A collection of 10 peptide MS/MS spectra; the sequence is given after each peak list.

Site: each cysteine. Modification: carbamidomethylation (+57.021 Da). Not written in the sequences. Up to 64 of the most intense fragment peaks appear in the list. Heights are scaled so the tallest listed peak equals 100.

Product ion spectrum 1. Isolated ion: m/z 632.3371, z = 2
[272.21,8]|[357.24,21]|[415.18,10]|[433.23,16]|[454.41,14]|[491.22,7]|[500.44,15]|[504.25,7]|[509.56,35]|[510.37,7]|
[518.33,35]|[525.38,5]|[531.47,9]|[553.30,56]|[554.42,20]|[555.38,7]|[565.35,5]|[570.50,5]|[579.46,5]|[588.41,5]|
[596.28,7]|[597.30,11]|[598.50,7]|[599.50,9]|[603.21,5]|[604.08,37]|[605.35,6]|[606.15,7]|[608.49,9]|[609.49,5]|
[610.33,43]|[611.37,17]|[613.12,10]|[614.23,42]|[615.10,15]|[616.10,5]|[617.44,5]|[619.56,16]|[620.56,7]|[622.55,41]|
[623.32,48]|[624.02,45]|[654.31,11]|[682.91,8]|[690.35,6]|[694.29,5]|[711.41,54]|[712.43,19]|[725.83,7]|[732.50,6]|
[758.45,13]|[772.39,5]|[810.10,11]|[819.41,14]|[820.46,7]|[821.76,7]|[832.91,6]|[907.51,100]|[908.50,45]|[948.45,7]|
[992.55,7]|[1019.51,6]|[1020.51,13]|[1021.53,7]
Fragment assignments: 272.21 y2 +PR; 610.33 y6; 711.41 y7 +T; 907.51 y9 +PV; 518.33 y10^2+ +Q; 357.24 b3 +LDQ; 654.31 b6 +PVT; 992.55 b10; 525.38 a5; 454.41 y9^2+ or b4; 553.30 y5 or b5; 623.32 precursor-18^2+; 611.37 y6 isotope; 712.43 y7 isotope; 908.50 y9 isotope
Match: LDQPVTGPPSPR
Probability correct: 99%
Not ruled out: -

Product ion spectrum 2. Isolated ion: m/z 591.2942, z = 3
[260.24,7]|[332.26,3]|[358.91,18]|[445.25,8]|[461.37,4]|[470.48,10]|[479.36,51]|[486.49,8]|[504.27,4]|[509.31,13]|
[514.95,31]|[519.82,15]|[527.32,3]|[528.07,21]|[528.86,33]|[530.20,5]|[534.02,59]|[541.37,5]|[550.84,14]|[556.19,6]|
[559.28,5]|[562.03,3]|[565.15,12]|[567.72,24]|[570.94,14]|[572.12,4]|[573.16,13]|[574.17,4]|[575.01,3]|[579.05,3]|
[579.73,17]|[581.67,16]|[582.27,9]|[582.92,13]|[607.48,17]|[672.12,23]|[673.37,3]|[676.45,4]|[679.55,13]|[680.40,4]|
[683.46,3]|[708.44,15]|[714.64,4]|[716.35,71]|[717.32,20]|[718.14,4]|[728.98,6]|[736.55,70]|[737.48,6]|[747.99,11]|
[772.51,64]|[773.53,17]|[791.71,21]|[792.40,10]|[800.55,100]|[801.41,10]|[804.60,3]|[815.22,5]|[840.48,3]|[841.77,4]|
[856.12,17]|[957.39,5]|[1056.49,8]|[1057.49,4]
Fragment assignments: 260.24 y2 +LK; 504.27 y4 +DE; 716.35 y6 +PD; 358.91 y6^2+; 550.84 y9^2+ +ERV; 607.48 y10^2+ +I; 736.55 y12^2+ +EE; 800.55 y13^2+ +Q; 534.02 y13^3+; 567.72 y14^3+ +T; 559.28 b5; 957.39 b8 +IER; 479.36 b8^2+; 1056.49 b9 +V; 528.86 b9^2+; 470.48 b8-18^2+; 519.82 b9-18^2+; 747.99 b13-18^2+; 672.12 y11^2+ or b6; 717.32 y6 isotope; 1057.49 b9 isotope
Match: ATQEEIERVPDDELK
Probability correct: 99%
Not ruled out: -

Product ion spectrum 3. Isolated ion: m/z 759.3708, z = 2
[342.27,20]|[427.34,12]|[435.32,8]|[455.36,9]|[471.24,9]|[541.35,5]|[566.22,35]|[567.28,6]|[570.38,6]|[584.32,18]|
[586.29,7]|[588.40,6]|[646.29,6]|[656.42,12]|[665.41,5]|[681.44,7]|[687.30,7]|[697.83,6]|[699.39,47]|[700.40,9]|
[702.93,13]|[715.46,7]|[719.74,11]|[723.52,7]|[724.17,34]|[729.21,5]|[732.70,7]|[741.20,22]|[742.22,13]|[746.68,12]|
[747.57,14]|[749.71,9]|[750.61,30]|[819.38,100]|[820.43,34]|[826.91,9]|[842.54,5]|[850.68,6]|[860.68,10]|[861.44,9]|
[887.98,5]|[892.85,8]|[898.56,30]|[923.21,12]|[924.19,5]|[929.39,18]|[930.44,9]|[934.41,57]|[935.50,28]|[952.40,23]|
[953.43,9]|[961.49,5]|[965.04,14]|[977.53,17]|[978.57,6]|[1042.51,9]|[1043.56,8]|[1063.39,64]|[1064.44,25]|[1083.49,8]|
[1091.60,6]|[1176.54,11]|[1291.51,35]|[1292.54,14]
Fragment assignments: 435.32 y3 +MER; 566.22 y4 +M; 665.41 y5 +V; 819.38 y7 +PG; 934.41 y8 +D; 1063.39 y9 +E; 1176.54 y10 +I; 1291.51 y11 +D; 646.29 y11^2+; 702.93 y12^2+ +L; 342.27 b3 +ILD; 455.36 b4 +I; 584.32 b5 +E; 699.39 b6 +D; 952.40 b9 +PGV; 1083.49 b10 +M; 681.44 b6-18; 427.34 a4; 750.61 precursor-18^2+; 700.40 b6 isotope; 820.43 y7 isotope; 935.50 y8 isotope; 953.43 b9 isotope; 1064.44 y9 isotope; 1292.54 y11 isotope
Match: ILDIEDPGVMMER
Probability correct: 99%
Not ruled out: -

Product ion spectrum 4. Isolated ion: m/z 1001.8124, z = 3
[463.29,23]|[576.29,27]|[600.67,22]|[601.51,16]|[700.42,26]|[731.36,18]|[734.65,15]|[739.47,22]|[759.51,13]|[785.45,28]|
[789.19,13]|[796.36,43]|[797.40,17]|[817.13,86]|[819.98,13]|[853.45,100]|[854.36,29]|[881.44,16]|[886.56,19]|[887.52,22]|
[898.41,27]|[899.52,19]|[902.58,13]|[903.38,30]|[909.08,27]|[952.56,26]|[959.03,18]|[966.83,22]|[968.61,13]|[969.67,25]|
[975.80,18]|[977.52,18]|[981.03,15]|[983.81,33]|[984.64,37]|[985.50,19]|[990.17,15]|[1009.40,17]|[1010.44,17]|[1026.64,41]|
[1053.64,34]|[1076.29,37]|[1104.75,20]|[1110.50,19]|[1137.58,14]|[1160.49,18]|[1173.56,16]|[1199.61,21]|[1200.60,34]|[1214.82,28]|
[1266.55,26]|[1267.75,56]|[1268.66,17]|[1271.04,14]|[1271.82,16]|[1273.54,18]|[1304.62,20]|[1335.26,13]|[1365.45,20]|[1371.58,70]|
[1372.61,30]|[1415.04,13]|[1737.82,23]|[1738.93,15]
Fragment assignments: 463.29 y3 +QCR; 576.29 y4 +I; 739.47 y5 +Y; 796.36 y6 +G; 853.45 y7 +G; 952.56 y8 +V; 1009.40 y9 +G; 1137.58 y10 +Q; 1266.55 y11 +E; 817.13 y15^2+; 903.38 y17^2+ +GD; 1053.64 y20^2+ +DGE; 1110.50 y21^2+ +I; 1267.75 y24^2+ +PAF; 785.45 b8; 898.41 b9 +I; 1199.61 b12 +DGE; 1371.58 b14 +GD; 819.98 b17^2+ +PGL; 1737.82 b18 +V; 1026.64 b21^2+ +EQG; 1076.29 b22^2+ +V; 1104.75 b23^2+ +G; 1214.82 b25^2+ +GY; 1271.04 b26^2+ +I; 1335.26 b27^2+ +Q; 1415.04 b28^2+ +C; 759.51 y14-18^2+; 881.44 b9-17; 797.40 y6 isotope; 854.36 y7 isotope; 899.52 b9 isotope; 1372.61 b14 isotope; 1738.93 b18 isotope
Match: QGVANPAFIDGEGDPGLVEQGVGGYIQCR
Probability correct: 99%
Not ruled out: -

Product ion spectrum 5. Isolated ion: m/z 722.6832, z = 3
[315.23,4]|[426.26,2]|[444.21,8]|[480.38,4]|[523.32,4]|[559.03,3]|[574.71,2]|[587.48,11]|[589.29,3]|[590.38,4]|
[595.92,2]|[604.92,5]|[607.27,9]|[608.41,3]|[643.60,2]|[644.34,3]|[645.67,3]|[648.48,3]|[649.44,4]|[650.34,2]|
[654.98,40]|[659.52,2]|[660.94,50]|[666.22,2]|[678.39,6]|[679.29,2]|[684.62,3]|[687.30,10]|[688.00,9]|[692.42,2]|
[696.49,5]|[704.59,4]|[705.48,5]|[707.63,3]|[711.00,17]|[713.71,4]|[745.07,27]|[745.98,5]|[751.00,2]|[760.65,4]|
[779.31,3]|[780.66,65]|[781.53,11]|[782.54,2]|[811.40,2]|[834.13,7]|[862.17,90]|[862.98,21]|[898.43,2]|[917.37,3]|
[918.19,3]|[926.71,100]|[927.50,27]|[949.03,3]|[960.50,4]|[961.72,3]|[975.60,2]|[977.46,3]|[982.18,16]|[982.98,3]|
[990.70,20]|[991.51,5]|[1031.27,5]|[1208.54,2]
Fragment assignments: 648.48 y6; 559.03 y10^2+; 587.48 y11^2+ +G; 687.30 y13^2+ +SI; 745.07 y14^2+ +D; 780.66 y15^2+ +A; 862.17 y16^2+ +Y; 926.71 y17^2+ +E; 990.70 y18^2+ +Q; 660.94 y18^3+; 315.23 b3 +DAQ; 444.21 b4 +E; 607.27 b5 +Y; 426.26 b4-18; 589.29 b5-18; 608.41 b5 isotope
Match: DAQEYADSIGALFHETSALK
Probability correct: 99%
Not ruled out: -

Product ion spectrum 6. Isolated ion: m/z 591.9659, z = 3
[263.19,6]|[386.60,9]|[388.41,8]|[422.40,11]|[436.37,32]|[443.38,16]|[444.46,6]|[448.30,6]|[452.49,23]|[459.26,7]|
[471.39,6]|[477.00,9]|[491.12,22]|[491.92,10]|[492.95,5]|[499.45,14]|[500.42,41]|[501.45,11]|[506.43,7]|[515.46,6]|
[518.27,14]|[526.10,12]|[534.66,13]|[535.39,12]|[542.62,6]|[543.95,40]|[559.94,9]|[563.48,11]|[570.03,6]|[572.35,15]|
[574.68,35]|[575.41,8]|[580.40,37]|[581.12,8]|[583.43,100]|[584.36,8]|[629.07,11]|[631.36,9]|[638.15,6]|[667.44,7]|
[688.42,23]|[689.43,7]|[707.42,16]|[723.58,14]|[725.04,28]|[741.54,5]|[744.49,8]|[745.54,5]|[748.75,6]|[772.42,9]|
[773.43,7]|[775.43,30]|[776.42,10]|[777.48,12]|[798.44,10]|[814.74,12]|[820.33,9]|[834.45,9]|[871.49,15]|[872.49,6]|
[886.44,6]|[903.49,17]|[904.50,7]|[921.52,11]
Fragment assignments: 518.27 y5; 631.36 y6 +I; 688.42 y7 +G; 775.43 y8 +S; 388.41 y8^2+; 903.49 y9 +Q; 452.49 y9^2+; 772.42 b6; 871.49 b7 +V; 436.37 b7^2+; 500.42 b8^2+ +Q; 543.95 b9^2+ +S; 572.35 b10^2+ +G; 629.07 b11^2+ +I; 886.44 y9-17; 443.38 y9-18^2+; 563.48 b10-18^2+; 689.43 y7 isotope; 776.42 y8 isotope; 872.49 b7 isotope; 904.50 y9 isotope
Match: QRVCDLVQSGIDQGAK
Probability correct: 99%
Not ruled out: -

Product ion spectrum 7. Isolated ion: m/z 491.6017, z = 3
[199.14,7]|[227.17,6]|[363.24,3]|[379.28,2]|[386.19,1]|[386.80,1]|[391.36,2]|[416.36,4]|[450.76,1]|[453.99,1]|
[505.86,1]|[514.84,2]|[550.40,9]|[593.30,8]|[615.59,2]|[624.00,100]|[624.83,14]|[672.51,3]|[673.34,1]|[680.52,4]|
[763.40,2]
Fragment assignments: 672.51 y5; 514.84 y8^2+ +QEV; 550.40 y9^2+ +A; 624.00 y10^2+ +F; 416.36 y10^3+; 680.52 y11^2+ +L; 227.17 b2 +LL; 199.14 a2; 673.34 y5 isotope
Match: LLFAQEVPHYQK
Probability correct: 99%
Not ruled out: -

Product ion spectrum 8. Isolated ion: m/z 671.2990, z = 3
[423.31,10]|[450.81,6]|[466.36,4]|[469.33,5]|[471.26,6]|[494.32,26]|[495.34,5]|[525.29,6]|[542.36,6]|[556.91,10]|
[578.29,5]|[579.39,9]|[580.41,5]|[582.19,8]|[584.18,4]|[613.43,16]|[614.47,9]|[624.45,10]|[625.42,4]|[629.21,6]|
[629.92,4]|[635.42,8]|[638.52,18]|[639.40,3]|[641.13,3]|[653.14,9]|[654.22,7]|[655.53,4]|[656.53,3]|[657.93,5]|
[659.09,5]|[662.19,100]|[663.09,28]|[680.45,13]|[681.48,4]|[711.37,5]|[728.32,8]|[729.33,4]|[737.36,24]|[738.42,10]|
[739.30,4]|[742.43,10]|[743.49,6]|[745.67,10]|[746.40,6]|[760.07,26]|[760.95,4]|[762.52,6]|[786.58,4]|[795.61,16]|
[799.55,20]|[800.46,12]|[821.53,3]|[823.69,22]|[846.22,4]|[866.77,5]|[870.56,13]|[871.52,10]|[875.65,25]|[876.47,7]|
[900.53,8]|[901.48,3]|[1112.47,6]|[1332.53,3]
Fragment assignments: 423.31 y3 +TFR; 494.32 y4 +A; 680.45 y5 +W; 737.36 y6 +G; 900.53 y7 +Y; 450.81 y7^2+; 875.65 y14^2+; 1112.47 b9; 556.91 b9^2+; 638.52 b10^2+ +Y; 1332.53 b11 +G; 760.07 b12^2+ +W; 795.61 b13^2+ +A; 662.19 y5-18; 495.34 y4 isotope; 663.09 y5-18 isotope; 681.48 y5 isotope; 738.42 y6 isotope; 901.48 y7 isotope
Match: FDPIHEDEEYGWATFR
Probability correct: 99%
Not ruled out: -

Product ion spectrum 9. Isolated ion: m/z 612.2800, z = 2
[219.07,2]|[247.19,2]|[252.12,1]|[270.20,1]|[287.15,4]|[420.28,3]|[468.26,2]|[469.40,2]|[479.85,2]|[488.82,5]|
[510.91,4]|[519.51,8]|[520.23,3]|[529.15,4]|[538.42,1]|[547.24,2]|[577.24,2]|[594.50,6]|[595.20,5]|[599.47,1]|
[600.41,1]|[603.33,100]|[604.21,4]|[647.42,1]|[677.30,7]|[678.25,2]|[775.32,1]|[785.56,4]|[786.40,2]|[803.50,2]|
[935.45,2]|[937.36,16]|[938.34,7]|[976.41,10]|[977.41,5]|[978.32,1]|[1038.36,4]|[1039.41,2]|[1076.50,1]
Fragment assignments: 677.30 y6; 937.36 y8 +PY; 1038.36 y9 +T; 520.23 y9^2+; 287.15 b3 +GQT; 547.24 b5 +PY; 510.91 y9-18^2+; 529.15 b5-18; 603.33 precursor-18^2+; 678.25 y6 isotope; 938.34 y8 isotope; 1039.41 y9 isotope
Match: GQTPYPGMMNK
Probability correct: 90%
Not ruled out: -

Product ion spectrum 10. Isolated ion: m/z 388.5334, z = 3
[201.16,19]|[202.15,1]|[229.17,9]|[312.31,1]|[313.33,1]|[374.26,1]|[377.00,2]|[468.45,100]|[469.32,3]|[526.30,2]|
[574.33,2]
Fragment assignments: 526.30 y4; 468.45 y7^2+ +YFV; 229.17 b2 +DI; 201.16 a2
Match: DIYFVVDHR
Probability correct: 99%
Not ruled out: -

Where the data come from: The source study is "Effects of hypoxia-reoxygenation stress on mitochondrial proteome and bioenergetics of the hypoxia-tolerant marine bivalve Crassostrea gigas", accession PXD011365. The sample originates from Magallana gigas. Proteins were digested with trypsin. Fragment m/z values are accurate only to about 0.5.